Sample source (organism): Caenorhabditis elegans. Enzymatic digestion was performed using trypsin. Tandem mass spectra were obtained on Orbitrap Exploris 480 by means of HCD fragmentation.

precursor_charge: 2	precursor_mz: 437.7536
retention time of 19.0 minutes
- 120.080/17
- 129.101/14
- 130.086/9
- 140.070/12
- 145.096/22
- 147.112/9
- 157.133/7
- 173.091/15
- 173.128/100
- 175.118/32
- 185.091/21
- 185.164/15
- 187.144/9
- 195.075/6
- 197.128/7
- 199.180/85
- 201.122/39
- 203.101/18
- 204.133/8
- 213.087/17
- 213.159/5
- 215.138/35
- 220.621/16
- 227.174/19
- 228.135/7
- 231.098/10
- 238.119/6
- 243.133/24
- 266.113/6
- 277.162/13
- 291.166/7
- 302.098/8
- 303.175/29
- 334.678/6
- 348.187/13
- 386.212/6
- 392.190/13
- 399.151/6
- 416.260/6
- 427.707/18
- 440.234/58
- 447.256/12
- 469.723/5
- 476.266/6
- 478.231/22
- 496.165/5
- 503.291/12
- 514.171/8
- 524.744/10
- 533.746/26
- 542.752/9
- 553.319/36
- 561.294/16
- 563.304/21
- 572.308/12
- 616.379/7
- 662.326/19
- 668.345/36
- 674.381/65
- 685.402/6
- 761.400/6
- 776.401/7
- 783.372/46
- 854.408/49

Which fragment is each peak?
y1-H2O (129.10) | y1-NH3 (130.09) | y1 (147.11) | a2 (173.13) | b2 (201.12) | y2 (204.13) | y3 (291.17) | y4 (348.19) | y5 (447.26) | y6 (561.29) | y7 (674.38)

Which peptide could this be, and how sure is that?
1. TVLNVGSGK (prob. 99%)

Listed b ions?
b2.